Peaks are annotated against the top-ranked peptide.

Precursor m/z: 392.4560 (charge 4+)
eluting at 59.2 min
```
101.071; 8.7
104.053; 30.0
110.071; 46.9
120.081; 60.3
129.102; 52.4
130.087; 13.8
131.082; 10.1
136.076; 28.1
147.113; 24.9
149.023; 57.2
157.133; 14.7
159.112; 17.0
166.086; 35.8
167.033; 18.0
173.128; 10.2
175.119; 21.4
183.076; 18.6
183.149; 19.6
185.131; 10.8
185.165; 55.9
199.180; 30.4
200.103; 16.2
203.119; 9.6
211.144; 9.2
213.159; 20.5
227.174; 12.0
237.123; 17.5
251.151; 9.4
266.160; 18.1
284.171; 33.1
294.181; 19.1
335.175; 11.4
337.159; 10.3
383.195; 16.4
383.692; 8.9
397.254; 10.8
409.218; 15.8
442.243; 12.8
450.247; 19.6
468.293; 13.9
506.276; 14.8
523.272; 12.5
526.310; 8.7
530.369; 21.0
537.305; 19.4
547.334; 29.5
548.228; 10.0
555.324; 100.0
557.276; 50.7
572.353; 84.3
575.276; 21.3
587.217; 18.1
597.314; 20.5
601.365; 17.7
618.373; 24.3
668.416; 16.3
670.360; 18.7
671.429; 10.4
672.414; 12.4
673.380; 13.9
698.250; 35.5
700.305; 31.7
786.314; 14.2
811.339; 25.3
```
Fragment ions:
y(1) +K	147.113
y(2) +H	284.171
y(3) +L	397.254
y(4) +A	468.293
y(5) +S	555.324
y(6) +I	668.416
b(2) +AQ	200.103
b(7)	786.314
y(1)-H2O	129.102
y(1)-NH3	130.087
y(2)-H2O	266.160
b(2)-NH3	183.076
int(SALH)	409.218
imm. Q	101.071
imm. H	110.071
imm. Y	136.076
Sequence: AQDGHYNLISALHK (confident, 99%)
Modified residues: none | Error: -0.1 ppm | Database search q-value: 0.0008 | Neutral mass: 1565.795 Da | Residues whose order the peaks leave open: A1-Q2, D3-N7

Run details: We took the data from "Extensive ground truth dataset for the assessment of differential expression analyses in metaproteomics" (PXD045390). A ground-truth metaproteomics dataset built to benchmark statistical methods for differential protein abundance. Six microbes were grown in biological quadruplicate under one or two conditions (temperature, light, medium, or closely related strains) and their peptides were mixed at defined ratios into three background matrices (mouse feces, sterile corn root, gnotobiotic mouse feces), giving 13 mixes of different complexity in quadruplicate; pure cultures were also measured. Protease for the digest: trypsin. Tandem mass spectra were obtained on Orbitrap Exploris 480 by means of HCD fragmentation.